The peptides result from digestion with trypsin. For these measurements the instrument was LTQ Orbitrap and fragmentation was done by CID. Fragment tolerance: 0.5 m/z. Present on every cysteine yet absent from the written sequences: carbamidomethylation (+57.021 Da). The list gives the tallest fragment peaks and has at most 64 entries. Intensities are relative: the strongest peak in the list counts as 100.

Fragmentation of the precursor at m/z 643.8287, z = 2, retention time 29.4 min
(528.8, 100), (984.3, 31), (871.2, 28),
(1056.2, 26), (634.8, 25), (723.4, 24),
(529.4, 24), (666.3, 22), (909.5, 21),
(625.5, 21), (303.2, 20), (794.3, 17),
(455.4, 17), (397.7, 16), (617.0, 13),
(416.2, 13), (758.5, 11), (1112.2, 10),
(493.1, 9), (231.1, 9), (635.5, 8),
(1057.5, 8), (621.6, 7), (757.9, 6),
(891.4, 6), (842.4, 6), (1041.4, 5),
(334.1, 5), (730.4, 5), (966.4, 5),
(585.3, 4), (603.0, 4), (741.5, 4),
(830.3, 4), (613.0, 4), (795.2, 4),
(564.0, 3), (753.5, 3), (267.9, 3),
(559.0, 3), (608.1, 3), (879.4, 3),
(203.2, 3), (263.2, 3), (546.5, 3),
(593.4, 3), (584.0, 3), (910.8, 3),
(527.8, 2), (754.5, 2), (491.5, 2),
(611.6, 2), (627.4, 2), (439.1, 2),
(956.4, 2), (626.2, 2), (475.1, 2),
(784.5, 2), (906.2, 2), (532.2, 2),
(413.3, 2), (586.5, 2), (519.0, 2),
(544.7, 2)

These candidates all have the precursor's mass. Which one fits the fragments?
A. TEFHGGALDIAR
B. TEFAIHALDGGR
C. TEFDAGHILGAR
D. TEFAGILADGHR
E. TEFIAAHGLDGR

Answer: C

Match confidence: very high
Identified fragments:
y3 +GAR 303.2
y4 +L 416.2
y5 +I 529.4
y6 +H 666.3
y7 +G 723.4
y8 +A 794.3
y8^2 397.7
y9 +D 909.5
y9^2 455.4
y10 +F 1056.2
y10^2 528.8
b2 +TE 231.1
b4 +FD 493.1
b5 +A 564.0
b8 +GHI 871.2
b9 +L 984.3
b10 +G 1041.4
b11 +A 1112.2
y9-18 891.4
b4-18 475.1
b9-18 966.4
a2 203.2
a9 956.4
precursor-18^2 634.8
y8 13C 795.2